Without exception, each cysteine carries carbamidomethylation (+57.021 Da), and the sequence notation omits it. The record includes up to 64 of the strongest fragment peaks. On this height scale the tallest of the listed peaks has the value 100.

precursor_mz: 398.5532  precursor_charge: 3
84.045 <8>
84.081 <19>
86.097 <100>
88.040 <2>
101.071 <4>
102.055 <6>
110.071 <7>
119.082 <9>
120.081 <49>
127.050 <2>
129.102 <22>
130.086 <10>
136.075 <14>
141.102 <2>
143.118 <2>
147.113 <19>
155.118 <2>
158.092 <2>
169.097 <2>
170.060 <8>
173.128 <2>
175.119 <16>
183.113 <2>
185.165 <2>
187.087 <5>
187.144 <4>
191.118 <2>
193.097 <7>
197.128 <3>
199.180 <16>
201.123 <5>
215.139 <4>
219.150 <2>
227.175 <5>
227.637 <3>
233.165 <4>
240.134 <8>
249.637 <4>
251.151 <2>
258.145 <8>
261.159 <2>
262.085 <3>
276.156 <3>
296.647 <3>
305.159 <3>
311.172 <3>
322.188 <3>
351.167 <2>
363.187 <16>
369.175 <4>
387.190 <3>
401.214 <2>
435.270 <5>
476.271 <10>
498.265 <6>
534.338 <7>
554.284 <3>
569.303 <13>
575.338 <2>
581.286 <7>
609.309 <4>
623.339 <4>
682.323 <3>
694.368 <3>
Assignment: EKEIAFLSEK
ID confidence: 0.99
Elemental formula: C54H88N12O18 | Calculated monoisotopic mass: 1192.6340 Da | Mass error: +3.2 ppm | Share of listed intensity explained: 60% | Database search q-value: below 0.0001 | Protein match: Inhibitor of nuclear factor kappa-B kinase-interacting protein (IKBIP, Q70UQ0) | Protein positions: 316-325 | Precursor neutral mass: 1192.638 Da | Order not fixed by the main ion series: E1-K2, I4-A5
Peaks accounted for: 147.113 y1 | 276.156 y2 | 363.187 y3 | 476.271 y4 | 623.339 y5 | 258.145 b2 | 387.190 b3 | 129.102 y1-18 | 130.086 y1-17 | 240.134 b2-18 | 369.175 b3-18 | 554.284 b5-17 | 102.055 a1 | 173.128 internal LS-28 | 183.113 internal LS-18 | 201.123 internal LS | 233.165 internal FL-28 | 261.159 internal FL | 84.045 imm E-18 | 84.081 imm K-17 | 86.097 imm L/I | 120.081 imm F

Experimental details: The sample derives from Homo sapiens. Conditions of this sample: strain: SW1710; material: cultured cells; genotype: HDAC5 overexpression (lentiviral); health: urothelial carcinoma; medium: DMEM GlutaMAX with 10% fetal calf serum. Digestion: trypsin. The peptide ions were fragmented by HCD; the mass spectrometer was Q Exactive.